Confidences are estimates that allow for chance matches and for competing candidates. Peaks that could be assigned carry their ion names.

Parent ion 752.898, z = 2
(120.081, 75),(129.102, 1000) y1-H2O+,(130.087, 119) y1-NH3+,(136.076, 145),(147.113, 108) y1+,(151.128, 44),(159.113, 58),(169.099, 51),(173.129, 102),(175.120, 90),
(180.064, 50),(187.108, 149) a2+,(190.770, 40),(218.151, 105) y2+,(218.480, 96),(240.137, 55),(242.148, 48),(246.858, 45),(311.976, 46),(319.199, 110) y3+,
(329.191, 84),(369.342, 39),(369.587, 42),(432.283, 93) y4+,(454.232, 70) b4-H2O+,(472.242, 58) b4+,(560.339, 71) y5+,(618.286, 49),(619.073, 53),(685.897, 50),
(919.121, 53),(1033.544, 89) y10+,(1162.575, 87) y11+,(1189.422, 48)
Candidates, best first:
1. DVKEGSDTIQITAK - 0.99
Monoisotopic mass: 1503.7781 Da; Cleavages seen: 7 of 13; Observed mass: 1503.781 Da

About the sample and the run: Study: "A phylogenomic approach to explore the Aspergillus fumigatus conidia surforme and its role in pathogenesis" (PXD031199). Recorded for this sample: material: conidial surface peptides (trypsin shaving); medium: potato dextrose agar. The peptides come from proteins digested with trypsin. These spectra were measured on Q Exactive HF.